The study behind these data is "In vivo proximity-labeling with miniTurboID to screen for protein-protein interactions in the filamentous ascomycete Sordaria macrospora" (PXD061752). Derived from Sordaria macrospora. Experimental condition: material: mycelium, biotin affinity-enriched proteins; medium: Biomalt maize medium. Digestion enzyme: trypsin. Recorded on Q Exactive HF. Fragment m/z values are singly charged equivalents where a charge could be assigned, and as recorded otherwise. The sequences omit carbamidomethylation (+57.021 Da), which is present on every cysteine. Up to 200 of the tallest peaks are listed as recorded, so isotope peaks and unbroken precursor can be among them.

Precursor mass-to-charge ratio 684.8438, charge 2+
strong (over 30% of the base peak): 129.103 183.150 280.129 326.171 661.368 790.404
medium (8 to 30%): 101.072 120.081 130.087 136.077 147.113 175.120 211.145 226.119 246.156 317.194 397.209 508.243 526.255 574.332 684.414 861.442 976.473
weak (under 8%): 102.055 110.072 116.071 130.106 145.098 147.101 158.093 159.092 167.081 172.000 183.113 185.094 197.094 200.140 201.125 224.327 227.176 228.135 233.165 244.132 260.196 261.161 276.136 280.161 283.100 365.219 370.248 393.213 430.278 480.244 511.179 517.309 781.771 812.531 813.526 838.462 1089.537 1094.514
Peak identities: 175.120 = y1, 246.156 = y2, 317.194 = y3, 430.278 = y4, 517.309 = y5, 574.332 = y6, 661.368 = y7, 790.404 = y8, 861.442 = y9, 976.473 = y10, 280.129 = b3, 393.213 = b4, 508.243 = b5, 158.093 = y1-NH3, 365.219 = a4, 480.244 = a5, 326.171 = int. PLD, 397.209 = int. APLD, 526.255 = int. PLDAE, 101.072 = imm. Q, 102.055 = imm. E
Putative peptide: [-17.0265]-QAPLDAESGSIAAR (prob. 0.99)
Mods: cyclisation to pyroglutamate on the N-terminus
Formula: C57H93N17O22
Calculated monoisotopic mass: 1367.6681 Da
Share of listed intensity explained: 59%
Protein: DUF221 domain-containing protein (SMACR_00750, A0A8S8ZVC6)
Location: 279-292
Organism: Sordaria macrospora
Neutral mass: 1367.673 Da
Residues whose order the peaks leave open: Q1-P3